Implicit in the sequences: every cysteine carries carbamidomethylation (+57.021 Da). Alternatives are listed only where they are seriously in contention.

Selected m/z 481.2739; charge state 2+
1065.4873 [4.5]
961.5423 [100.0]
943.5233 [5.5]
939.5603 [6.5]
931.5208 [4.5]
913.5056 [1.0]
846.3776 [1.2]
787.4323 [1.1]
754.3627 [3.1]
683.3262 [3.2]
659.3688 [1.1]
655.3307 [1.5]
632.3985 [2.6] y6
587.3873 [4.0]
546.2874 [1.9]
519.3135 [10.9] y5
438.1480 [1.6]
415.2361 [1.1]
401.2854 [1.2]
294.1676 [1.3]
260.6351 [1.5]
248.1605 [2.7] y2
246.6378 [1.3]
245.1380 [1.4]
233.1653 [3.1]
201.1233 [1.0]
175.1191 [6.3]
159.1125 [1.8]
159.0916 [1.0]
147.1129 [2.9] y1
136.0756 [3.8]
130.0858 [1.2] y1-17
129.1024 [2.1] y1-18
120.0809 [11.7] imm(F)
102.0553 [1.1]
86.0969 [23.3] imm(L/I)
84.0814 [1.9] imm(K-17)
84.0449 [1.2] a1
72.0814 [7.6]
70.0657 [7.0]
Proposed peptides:
1. (pyro)-QAFISAITK (99%)
Elemental formula: C45H72N10O13; Error: +5.4 ppm; Intensity explained: 25%; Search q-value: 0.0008; Order taken from the database: Q1-F3, S5-I7

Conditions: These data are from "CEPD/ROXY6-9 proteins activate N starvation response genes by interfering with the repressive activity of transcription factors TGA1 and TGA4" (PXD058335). The sample is from Arabidopsis thaliana. The sample: strain: Col-0; material: root; treatment: biotin 150 µM, 1 h; extract: streptavidin pull-down of biotinylated proteins. Proteins were proteolysed with trypsin. Instrument of acquisition: Q Exactive HF. Where isotope peaks gave a fragment's charge, it was converted to its singly charged m/z.